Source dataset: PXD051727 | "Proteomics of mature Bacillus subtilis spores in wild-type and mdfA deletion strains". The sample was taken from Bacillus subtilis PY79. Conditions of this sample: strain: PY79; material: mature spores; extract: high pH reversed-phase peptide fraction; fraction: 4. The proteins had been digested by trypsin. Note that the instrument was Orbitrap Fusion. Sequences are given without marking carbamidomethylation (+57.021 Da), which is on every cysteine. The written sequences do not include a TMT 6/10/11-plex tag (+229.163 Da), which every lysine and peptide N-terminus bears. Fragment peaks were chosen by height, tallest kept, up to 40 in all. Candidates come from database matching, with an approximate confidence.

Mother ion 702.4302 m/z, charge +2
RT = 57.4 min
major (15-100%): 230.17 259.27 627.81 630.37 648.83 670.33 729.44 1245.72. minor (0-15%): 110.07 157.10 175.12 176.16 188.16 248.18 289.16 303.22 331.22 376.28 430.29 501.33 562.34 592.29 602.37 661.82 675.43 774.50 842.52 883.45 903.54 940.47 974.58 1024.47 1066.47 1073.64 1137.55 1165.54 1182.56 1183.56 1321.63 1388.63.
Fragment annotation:
y1 +K 376.28
y3 +GE 562.34
y4 +L 675.43
y5 +V 774.50
y6 +E 903.54
y7 +A 974.58
y8 +V 1073.64
b1 +T 331.22
b2 +V 430.29
b3 +A 501.33
b4 +E 630.37
b5 +V 729.44
b6 +L 842.52
a1 303.22
a4 602.37
cleaved tag 230.17
Match: TVAEVLGEK - 0.99
Modified residues: only the fixed ones; Molecular formula: C57[13C]8H112N12[15N]2O19; Theoretical neutral mass: 1402.8437 Da; Precursor error: +1.5 ppm; Bonds covered: 7 of 8; Protein match: Probable ATP-dependent helicase YpvA (ypvA, P50831); Protein's organism: Bacillus subtilis; Precursor neutral mass: 1402.846 Da; Order not fixed by the main ion series: G7-E8